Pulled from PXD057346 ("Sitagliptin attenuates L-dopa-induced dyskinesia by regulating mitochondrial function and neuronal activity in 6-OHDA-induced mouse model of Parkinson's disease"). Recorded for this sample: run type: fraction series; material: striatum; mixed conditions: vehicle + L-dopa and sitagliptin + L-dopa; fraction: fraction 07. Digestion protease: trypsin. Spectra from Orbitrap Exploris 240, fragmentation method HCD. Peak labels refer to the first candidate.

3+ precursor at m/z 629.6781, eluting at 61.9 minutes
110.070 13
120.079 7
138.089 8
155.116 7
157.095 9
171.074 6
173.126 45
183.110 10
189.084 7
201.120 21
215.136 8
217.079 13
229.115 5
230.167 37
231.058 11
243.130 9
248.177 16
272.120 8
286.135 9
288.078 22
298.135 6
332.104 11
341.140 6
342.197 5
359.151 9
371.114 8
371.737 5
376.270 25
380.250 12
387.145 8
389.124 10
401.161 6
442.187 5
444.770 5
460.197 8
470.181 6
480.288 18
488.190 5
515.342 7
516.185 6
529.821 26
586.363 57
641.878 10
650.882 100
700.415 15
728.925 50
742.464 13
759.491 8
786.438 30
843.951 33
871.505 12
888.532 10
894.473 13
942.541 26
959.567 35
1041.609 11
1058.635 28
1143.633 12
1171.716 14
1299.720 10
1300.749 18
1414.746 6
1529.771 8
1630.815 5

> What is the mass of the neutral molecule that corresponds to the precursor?
Neutral mass = 3 × (m/z − 1.00728) = 1886.012 Da.

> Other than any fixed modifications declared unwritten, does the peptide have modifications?
Yes, record a TMT 6/10/11-plex tag on K15.

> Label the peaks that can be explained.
{"650.882": "y(9)^2", "586.363": "y(8)^2", "728.925": "y(11)^2", "173.126": "a(2)", "230.167": "intact tag", "959.567": "y(6)", "843.951": "y(13)^2", "786.438": "y(12)^2", "1058.635": "y(7)", "529.821": "y(7)^2", "942.541": "y(6)-NH3", "376.270": "y(1)", "288.078": "internal-DDG", "201.120": "b(2)", "480.288": "y(6)^2", "1300.749": "y(9)", "700.415": "y(10)^2", "1171.716": "y(8)", "894.473": "y(14)^2", "217.079": "internal-TD", "742.464": "y(4)-NH3", "871.505": "y(5)-NH3", "380.250": "y(4)^2", "1041.609": "y(7)-NH3", "231.058": "internal-DD", "332.104": "internal-TDD", "641.878": "y(9)-H2O^2", "183.110": "b(2)-H2O", "888.532": "y(5)", "389.124": "internal-TDDG", "243.130": "internal-EL", "157.095": "internal-GV", "286.135": "internal-GVE", "272.120": "internal-DGV", "215.136": "internal-EL-CO", "387.145": "internal-DDGV", "759.491": "y(4)", "460.197": "a(5)", "515.342": "y(2)-NH3", "189.084": "internal-TD-CO", "470.181": "b(5)-H2O", "298.135": "b(3)-H2O", "401.161": "internal-DGVE", "488.190": "b(5)", "342.197": "internal-VEL", "444.770": "y(5)^2", "371.737": "y(4)-NH3^2", "229.115": "internal-VE"}

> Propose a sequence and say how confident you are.
VTDDGVELVAENLRK(tmt), firm

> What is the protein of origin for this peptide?
F-box/LRR-repeat protein 16 (Fbxl16, A2RT62), residues 333 to 347.

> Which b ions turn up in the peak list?
b2 and b5.

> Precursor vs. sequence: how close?
Theoretical m/z 629.6843; mass error -9.9 ppm.

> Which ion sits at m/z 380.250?
The peak at m/z 380.250 belongs to y(4)^2, i.e. the last 4 residues (NLRK), charge 2+.